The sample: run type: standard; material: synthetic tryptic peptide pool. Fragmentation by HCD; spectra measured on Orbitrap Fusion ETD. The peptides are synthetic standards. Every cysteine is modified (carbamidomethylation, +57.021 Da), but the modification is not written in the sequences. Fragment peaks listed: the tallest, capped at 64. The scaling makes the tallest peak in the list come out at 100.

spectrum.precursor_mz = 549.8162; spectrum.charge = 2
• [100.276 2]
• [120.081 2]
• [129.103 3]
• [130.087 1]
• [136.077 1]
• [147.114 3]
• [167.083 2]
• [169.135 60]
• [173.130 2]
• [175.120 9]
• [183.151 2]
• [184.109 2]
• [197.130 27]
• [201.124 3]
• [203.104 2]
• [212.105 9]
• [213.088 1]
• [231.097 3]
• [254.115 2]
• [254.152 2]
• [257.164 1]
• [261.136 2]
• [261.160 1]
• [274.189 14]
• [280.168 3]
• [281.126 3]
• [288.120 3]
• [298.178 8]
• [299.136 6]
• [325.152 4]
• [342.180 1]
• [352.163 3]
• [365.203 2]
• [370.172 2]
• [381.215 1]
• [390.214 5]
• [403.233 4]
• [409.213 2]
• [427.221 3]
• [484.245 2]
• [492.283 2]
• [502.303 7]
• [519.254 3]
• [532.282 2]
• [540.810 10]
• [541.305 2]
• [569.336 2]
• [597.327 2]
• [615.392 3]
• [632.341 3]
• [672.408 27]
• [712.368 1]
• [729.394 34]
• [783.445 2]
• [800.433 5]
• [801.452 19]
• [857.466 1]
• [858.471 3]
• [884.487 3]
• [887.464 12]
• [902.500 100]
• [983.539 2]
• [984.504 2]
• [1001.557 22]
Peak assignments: 169.14: a2, 173.13: internal VT-CO, 175.12: y1, 197.13: b2, 201.12: internal VT, 203.10: internal TE-CO, 213.09: internal TE-H2O, 231.10: internal TE, 257.16: y2-NH3, 274.19: y2, 280.17: b3-H2O, 288.12: internal TEG, 298.18: b3, 403.23: y3, 409.21: b4-H2O, 427.22: b4, 484.25: b5, 492.28: y9-H2O 2+, 502.30: y4, 540.81: precursor-H2O 2+, 541.31: precursor-NH3 2+, 569.34: a6, 597.33: b6, 615.39: y5, 672.41: y6, 783.45: y7-H2O, 801.45: y7, 884.49: y8-H2O, 902.50: y8
Best candidate: PVTEGLVEVR
Chance of being right: 99%
Elemental formula: C48H83N13O16; Intensity explained: 68%; Cleavages seen: 8 of 9; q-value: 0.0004; Measured neutral mass: 1097.618 Da; Residues the ladder does not order: P1-V2